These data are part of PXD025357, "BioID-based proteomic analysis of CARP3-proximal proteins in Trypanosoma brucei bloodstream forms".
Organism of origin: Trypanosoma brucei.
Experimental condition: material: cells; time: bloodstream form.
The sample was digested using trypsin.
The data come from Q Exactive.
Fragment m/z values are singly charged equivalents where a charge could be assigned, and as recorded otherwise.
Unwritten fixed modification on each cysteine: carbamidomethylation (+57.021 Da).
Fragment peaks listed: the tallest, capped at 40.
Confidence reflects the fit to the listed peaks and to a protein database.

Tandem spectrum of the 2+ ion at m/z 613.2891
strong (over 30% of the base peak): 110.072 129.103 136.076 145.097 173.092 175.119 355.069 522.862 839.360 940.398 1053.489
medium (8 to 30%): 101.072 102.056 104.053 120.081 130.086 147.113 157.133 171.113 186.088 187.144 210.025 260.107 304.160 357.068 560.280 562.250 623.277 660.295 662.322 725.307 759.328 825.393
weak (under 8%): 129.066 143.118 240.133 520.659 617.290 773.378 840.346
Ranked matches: {"TALTNYEEER": 0.99}
Elemental formula: C51H80N14O21; Matched intensity: 48%; Backbone bonds with an ion: 7 of 9; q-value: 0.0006; Measured neutral mass: 1224.564 Da
Explained peaks: 175.119 y(1), 304.160 y(2), 562.250 y(4), 725.307 y(5), 839.360 y(6), 940.398 y(7), 1053.489 y(8), 173.092 b(2), 145.097 a(2), 102.056 imm. E, 136.076 imm. Y